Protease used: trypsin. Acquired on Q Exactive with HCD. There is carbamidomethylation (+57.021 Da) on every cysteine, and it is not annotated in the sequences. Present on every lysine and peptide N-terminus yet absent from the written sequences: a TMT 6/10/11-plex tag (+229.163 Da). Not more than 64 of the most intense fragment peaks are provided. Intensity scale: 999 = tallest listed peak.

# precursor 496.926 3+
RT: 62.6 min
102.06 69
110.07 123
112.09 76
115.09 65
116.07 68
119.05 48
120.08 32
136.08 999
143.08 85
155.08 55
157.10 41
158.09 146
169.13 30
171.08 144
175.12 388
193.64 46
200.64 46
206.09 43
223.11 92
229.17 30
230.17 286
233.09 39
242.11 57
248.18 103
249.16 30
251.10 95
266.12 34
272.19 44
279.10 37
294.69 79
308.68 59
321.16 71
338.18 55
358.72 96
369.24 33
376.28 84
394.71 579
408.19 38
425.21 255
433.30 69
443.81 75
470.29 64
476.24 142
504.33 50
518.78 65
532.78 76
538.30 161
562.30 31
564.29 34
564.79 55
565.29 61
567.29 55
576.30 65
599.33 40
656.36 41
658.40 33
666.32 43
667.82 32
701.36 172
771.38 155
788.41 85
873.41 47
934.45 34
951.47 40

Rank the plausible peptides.
RTEGDYLSYR
Confidence: 99%

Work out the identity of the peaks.
102.06 is imm. E, 112.09 is imm. R-17, 136.08 is imm. Y, 158.09 is y1-17, 175.12 is y1, 193.64 is b1^2+, 223.11 is int. SY-28, 230.17 is cleaved tag, 233.09 is int. SY-18, 251.10 is int. SY, 279.10 is int. DY, 308.68 is b3^2+, 321.16 is y2-17, 338.18 is y2, 394.71 is b5^2+, 408.19 is y3-17, 425.21 is y3, 470.29 is b2-17, 476.24 is b6^2+, 532.78 is b7^2+, 538.30 is y4, 567.29 is b8-18^2+, 576.30 is b8^2+, 599.33 is b3-17, 656.36 is b4-17, 701.36 is y5, 771.38 is b5-17, 788.41 is b5, 873.41 is y7, 934.45 is b6-17, 951.47 is b6